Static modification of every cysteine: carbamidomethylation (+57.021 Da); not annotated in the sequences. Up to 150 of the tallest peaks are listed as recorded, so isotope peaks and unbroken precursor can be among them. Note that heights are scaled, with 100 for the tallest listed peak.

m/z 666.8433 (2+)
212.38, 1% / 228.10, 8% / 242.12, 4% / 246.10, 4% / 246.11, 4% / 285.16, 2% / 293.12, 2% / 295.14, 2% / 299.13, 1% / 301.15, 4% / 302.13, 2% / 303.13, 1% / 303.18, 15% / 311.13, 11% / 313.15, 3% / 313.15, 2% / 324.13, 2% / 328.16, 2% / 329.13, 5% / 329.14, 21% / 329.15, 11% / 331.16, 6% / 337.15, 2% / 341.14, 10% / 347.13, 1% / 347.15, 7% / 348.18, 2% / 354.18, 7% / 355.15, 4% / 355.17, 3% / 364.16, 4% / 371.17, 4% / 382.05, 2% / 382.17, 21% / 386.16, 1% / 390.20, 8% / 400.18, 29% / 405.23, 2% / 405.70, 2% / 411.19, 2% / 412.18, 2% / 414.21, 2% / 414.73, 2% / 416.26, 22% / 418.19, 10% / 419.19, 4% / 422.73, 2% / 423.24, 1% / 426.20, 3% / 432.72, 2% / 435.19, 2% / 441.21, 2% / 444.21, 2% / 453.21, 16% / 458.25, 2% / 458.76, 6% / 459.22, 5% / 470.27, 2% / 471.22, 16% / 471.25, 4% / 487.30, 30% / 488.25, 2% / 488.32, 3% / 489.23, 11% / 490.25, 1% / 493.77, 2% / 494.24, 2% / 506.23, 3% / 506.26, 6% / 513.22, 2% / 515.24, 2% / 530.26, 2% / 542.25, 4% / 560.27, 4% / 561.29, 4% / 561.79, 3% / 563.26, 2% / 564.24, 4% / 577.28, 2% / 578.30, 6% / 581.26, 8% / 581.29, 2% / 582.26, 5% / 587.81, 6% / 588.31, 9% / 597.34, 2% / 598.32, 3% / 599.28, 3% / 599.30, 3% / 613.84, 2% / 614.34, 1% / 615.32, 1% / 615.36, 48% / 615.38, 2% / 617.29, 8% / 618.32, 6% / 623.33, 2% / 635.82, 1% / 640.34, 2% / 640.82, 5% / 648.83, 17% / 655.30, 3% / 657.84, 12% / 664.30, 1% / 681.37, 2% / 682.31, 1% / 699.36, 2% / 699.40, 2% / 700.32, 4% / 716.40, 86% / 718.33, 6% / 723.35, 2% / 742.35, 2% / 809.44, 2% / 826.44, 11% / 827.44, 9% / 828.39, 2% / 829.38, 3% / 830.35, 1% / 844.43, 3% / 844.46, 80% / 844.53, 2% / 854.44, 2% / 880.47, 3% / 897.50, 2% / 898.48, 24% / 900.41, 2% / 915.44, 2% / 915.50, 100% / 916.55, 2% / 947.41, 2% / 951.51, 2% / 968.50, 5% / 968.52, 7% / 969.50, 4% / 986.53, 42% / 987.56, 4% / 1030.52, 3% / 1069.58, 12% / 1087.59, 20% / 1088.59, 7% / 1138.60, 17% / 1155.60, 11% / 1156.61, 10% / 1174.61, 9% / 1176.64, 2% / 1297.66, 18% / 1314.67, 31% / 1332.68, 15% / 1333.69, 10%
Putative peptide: SASTAAQTQALQR
P(correct): 99%
Could also be: none
Modifications: none
Formula: C53H93N19O21
Explained intensity: 63%
Bonds covered: 11 of 12
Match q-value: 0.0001
Protein match: Outer membrane protein oprM (CCNA_03299, A0A0H3CB93)
Position in protein: 467-479
Matched peaks:
- b3-H2O, 228.10
- b3, 246.11
- y2-H2O, 285.16
- int(AQT), 301.15
- y2, 303.18
- b4-H2O, 329.14
- int(ASTA), 331.16
- b4, 347.15
- a5, 390.20
- b5-H2O, 400.18
- y3, 416.26
- b5, 418.19
- b5 isotope, 419.19
- y8 2+, 458.25
- y4-NH3, 470.27
- b6-H2O, 471.22
- y4, 487.30
- b6, 489.23
- y9 2+, 493.77
- y11 2+, 587.81
- y5-NH3, 598.32
- b7-H2O, 599.28
- y5, 615.36
- b7, 617.29
- y12 2+, 623.33
- parent-H2O 2+, 657.84
- b8-H2O, 700.32
- y6, 716.40
- b8, 718.33
- y7-H2O, 826.44
- y7-H2O isotope, 827.44
- b9-H2O, 828.39
- y7, 844.46
- y8-H2O, 897.50
- y8-NH3, 898.48
- b10-NH3, 900.41
- y8, 915.50
- y9-H2O, 968.52
- y9, 986.53
- b11, 1030.52
- y10-H2O, 1069.58
- y10, 1087.59
- y10 isotope, 1088.59
- y11, 1174.61
- parent, 1332.68
- parent isotope, 1333.69

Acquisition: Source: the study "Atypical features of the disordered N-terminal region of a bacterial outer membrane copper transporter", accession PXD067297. Sample organism: Caulobacter vibrioides NA1000. Sample conditions: strain: NA1000; medium: PYE. Digestion enzyme: trypsin. MS instrument: timsTOF Pro.